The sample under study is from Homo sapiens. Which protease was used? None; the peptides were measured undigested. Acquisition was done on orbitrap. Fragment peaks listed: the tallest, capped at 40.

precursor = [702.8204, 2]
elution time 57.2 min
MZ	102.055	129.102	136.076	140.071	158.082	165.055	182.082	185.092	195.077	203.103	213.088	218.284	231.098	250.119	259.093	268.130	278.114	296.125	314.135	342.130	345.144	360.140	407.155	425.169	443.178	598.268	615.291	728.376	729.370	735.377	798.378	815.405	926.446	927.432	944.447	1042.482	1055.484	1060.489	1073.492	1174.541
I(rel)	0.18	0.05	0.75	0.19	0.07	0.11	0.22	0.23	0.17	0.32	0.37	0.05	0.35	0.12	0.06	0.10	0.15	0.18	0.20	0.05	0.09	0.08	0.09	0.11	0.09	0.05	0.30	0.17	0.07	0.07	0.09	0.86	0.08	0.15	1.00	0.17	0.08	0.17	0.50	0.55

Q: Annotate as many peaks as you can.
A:
- y1 +Y, 182.082
- y2 +Y, 345.144
- y4 +RN, 615.291
- y5 +L, 728.376
- y6 +S, 815.405
- y7 +E, 944.447
- y8 +E, 1073.492
- y9 +T, 1174.541
- b2 +ET, 231.098
- b9, 1060.489
- y4-NH3, 598.268
- y6-NH3, 798.378
- y7-H2O, 926.446
- y8-H2O, 1055.484
- b2-H2O, 213.088
- b3-H2O, 314.135
- b4-H2O, 443.178
- b9-H2O, 1042.482
- a1, 102.055
- a2, 203.103
- int NY-CO, 250.119
- int EE, 259.093
- int NY, 278.114
- int TEE-H2O, 342.130
- int TEE, 360.140
- Imm-Y, 136.076

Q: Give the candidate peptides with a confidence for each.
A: {"ETTEESLRNYY": "99%"}

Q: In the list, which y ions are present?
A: y1, y2, y4, y5, y6, y7, y8 and y9.

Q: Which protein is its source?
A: Heterogeneous nuclear ribonucleoproteins A2/B1 (HNRNPA2B1, P22626), residues 31 to 41.